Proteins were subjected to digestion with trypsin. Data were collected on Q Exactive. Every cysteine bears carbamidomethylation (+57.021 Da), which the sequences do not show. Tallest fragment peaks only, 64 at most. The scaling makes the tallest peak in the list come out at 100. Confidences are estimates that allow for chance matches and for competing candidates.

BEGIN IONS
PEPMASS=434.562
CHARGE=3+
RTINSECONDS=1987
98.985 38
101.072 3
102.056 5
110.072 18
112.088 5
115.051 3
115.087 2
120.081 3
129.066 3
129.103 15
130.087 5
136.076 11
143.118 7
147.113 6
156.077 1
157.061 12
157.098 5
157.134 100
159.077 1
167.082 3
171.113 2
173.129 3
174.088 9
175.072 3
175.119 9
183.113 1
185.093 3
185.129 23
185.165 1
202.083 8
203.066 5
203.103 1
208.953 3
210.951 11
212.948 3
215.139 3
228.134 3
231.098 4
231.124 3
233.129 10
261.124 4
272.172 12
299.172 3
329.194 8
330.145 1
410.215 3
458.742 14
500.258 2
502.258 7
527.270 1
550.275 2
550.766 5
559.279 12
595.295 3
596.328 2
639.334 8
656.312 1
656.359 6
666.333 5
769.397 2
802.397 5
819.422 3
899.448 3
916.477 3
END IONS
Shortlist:
- ALNSPYGGGRPGR: 0.99
Elemental formula: C55H88N20O17 | Calculated mass: 1300.6636 Da | Backbone bonds with an ion: 7 of 12 | Precursor neutral mass: 1300.664 Da | Stretches of unproven order: A1-L2, G7-R10, P11-G12
Ions assigned:
* 112.088 = R-NH3 immonium
* 115.051 = int. GG
* 136.076 = Y immonium
* 157.098 = int. SP-CO
* 157.134 = a2
* 167.082 = int. SP-H2O
* 174.088 = int. NS-CO
* 175.119 = y1
* 185.093 = int. SP
* 185.129 = b2
* 202.083 = int. NS
* 228.134 = int. LN
* 233.129 = int. PY-CO
* 261.124 = int. PY
* 299.172 = b3
* 329.194 = y3
* 410.215 = y8^2
* 458.742 = y9^2
* 502.258 = y10^2
* 550.275 = y11-H2O^2
* 550.766 = y11-NH3^2
* 559.279 = y11^2
* 639.334 = y7-NH3
* 656.359 = y7
* 802.397 = y8-NH3
* 819.422 = y8
* 899.448 = y9-NH3
* 916.477 = y9